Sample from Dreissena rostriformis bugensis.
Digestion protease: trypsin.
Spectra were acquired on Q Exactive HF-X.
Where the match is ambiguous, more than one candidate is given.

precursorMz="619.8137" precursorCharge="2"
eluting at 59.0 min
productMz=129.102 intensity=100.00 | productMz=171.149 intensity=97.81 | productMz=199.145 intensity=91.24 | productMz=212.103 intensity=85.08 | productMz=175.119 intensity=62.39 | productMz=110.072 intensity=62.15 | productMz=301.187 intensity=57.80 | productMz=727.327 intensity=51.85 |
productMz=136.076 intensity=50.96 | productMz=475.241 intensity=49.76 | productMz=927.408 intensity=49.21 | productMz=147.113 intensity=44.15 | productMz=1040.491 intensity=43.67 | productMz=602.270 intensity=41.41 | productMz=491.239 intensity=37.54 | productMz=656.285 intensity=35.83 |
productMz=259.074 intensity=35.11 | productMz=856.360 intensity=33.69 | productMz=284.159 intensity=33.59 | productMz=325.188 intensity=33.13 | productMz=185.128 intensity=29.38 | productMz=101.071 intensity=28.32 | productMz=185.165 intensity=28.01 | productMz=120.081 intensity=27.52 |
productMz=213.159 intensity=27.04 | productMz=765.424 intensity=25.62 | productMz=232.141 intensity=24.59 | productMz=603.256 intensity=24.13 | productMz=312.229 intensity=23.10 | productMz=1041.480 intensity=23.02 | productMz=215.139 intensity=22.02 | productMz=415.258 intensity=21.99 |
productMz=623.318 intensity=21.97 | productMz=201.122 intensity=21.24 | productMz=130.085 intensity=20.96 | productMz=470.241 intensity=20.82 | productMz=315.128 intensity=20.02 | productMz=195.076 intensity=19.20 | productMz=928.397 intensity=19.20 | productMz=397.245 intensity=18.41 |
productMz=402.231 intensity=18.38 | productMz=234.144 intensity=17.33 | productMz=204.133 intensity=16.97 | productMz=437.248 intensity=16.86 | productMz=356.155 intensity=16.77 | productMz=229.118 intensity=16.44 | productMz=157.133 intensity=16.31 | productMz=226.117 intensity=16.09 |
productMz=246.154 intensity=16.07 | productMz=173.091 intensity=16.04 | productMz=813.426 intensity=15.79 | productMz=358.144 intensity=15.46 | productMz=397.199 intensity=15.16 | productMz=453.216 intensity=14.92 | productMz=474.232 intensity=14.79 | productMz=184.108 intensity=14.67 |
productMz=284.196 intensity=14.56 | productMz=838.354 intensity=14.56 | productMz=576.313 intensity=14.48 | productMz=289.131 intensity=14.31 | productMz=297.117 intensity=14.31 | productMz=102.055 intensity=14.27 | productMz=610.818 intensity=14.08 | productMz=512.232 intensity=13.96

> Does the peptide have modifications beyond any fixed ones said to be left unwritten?
The answer is no.

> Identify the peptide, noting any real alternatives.
VVLAEAGSDYSK
Probability correct: 99%
Not ruled out: -

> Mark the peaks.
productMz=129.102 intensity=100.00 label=y1-H2O+ | productMz=171.149 intensity=97.81 label=a2+ | productMz=199.145 intensity=91.24 label=b2+ | productMz=212.103 intensity=85.08 label=none | productMz=175.119 intensity=62.39 label=none | productMz=110.072 intensity=62.15 label=none | productMz=301.187 intensity=57.80 label=none | productMz=727.327 intensity=51.85 label=y7+ |
productMz=136.076 intensity=50.96 label=Y immonium | productMz=475.241 intensity=49.76 label=none | productMz=927.408 intensity=49.21 label=y9+ | productMz=147.113 intensity=44.15 label=y1+ | productMz=1040.491 intensity=43.67 label=y10+ | productMz=602.270 intensity=41.41 label=none | productMz=491.239 intensity=37.54 label=none | productMz=656.285 intensity=35.83 label=y6+ |
productMz=259.074 intensity=35.11 label=none | productMz=856.360 intensity=33.69 label=y8+ | productMz=284.159 intensity=33.59 label=none | productMz=325.188 intensity=33.13 label=none | productMz=185.128 intensity=29.38 label=none | productMz=101.071 intensity=28.32 label=none | productMz=185.165 intensity=28.01 label=none | productMz=120.081 intensity=27.52 label=none |
productMz=213.159 intensity=27.04 label=none | productMz=765.424 intensity=25.62 label=none | productMz=232.141 intensity=24.59 label=none | productMz=603.256 intensity=24.13 label=none | productMz=312.229 intensity=23.10 label=b3+ | productMz=1041.480 intensity=23.02 label=none | productMz=215.139 intensity=22.02 label=none | productMz=415.258 intensity=21.99 label=none |
productMz=623.318 intensity=21.97 label=none | productMz=201.122 intensity=21.24 label=none | productMz=130.085 intensity=20.96 label=y1-NH3+ | productMz=470.241 intensity=20.82 label=none | productMz=315.128 intensity=20.02 label=none | productMz=195.076 intensity=19.20 label=none | productMz=928.397 intensity=19.20 label=none | productMz=397.245 intensity=18.41 label=none |
productMz=402.231 intensity=18.38 label=none | productMz=234.144 intensity=17.33 label=y2+ | productMz=204.133 intensity=16.97 label=none | productMz=437.248 intensity=16.86 label=none | productMz=356.155 intensity=16.77 label=none | productMz=229.118 intensity=16.44 label=none | productMz=157.133 intensity=16.31 label=none | productMz=226.117 intensity=16.09 label=none |
productMz=246.154 intensity=16.07 label=none | productMz=173.091 intensity=16.04 label=none | productMz=813.426 intensity=15.79 label=none | productMz=358.144 intensity=15.46 label=none | productMz=397.199 intensity=15.16 label=none | productMz=453.216 intensity=14.92 label=none | productMz=474.232 intensity=14.79 label=none | productMz=184.108 intensity=14.67 label=none |
productMz=284.196 intensity=14.56 label=int VLA | productMz=838.354 intensity=14.56 label=y8-H2O+ | productMz=576.313 intensity=14.48 label=none | productMz=289.131 intensity=14.31 label=none | productMz=297.117 intensity=14.31 label=none | productMz=102.055 intensity=14.27 label=E immonium | productMz=610.818 intensity=14.08 label=prec-H2O++ | productMz=512.232 intensity=13.96 label=y4+

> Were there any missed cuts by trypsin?
There are none.

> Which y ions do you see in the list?
y1, y2, y4, y6, y7, y8, y9 and y10.